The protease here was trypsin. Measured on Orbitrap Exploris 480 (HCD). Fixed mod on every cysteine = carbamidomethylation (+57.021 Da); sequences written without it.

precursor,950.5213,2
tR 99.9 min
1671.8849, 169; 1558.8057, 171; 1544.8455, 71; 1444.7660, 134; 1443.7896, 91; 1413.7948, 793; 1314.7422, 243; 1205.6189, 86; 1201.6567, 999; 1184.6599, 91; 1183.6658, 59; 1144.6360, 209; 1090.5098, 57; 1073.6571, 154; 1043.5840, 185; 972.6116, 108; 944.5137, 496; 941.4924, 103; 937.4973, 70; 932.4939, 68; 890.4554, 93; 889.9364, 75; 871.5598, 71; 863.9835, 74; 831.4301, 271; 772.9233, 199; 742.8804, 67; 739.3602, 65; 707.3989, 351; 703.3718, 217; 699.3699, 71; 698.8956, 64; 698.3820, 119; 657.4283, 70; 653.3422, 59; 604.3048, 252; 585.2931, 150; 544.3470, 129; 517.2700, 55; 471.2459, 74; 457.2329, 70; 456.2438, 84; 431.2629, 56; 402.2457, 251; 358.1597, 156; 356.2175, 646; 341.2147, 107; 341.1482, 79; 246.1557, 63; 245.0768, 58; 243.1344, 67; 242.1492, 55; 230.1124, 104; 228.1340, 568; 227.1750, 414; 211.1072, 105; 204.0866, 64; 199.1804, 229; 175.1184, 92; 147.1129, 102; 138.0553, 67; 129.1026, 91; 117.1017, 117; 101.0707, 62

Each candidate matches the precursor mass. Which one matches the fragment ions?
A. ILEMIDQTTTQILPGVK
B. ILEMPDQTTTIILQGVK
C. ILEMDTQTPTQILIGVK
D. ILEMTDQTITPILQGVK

Answer B: ILEMPDQTTTIILQGVK.

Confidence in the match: very strong
Peak annotations: {"147.11": "y1", "431.26": "y4", "544.35": "y5", "657.43": "y6", "871.56": "y8", "972.61": "y9", "1073.66": "y10", "1413.79": "y13", "707.40": "y13++", "1544.85": "y14", "772.92": "y14++", "227.18": "b2", "356.22": "b3", "129.10": "y1-H2O", "698.90": "y13-NH3++", "199.18": "a2", "341.15": "internal PDQ", "101.07": "Imm-Q"}
Another precursor seems to contribute: VQLDEIGTVLQVSDGVAR (2+), giving y1 175.12, b2 228.13, y2 246.16, y4 402.25, b4 456.24, y5 517.27, y6 604.30, y7 703.37, y8 831.43, y9 944.51, y10 1043.58, y11 1144.64, y12 1201.66, y13 1314.74, y14 1443.79, y15 1558.81, y16 1671.88